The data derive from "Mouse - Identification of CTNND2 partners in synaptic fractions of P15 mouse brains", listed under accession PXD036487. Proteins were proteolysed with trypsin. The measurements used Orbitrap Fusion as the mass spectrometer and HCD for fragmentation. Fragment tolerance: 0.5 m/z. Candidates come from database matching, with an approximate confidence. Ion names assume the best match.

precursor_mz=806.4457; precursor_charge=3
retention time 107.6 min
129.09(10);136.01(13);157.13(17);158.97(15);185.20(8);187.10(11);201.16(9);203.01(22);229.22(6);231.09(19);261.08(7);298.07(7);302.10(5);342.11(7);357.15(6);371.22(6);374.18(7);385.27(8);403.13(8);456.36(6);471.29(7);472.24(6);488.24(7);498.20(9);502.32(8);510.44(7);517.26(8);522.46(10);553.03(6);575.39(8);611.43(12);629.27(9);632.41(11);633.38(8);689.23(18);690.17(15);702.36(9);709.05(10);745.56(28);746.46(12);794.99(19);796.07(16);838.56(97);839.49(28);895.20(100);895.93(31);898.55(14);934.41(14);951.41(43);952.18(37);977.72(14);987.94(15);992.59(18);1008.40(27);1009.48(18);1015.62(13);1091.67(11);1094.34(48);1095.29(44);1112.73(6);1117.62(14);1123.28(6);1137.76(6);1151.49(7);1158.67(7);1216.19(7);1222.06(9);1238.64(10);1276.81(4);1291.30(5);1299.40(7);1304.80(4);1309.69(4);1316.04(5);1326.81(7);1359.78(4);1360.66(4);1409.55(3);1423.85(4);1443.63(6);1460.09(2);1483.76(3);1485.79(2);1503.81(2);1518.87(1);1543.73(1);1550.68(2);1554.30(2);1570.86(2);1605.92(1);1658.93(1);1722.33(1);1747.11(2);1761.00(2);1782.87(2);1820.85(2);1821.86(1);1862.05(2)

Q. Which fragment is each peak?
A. 522.46 = y9++; 632.41 = y11++; 689.23 = y12++; 745.56 = y13++; 794.99 = y14++; 838.56 = y15++; 895.20 = y16++; 951.41 = y17++; 1008.40 = y18++; 1094.34 = y20++; 1158.67 = y21++; 231.09 = b2; 403.13 = b4; 629.27 = b6; 157.13 = y1-H2O; 702.36 = y6-NH3; 898.55 = y8-NH3; 1359.78 = y12-NH3; 385.27 = b4-H2O; 498.20 = b5-H2O; 611.43 = b6-H2O; 1485.79 = b14-NH3; 203.01 = a2; 136.01 = imm. Y; 1360.66 = y12-NH3 isotope

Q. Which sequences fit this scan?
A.
1. TEGDLLLSVLLYGQPVRGSPFR [confident]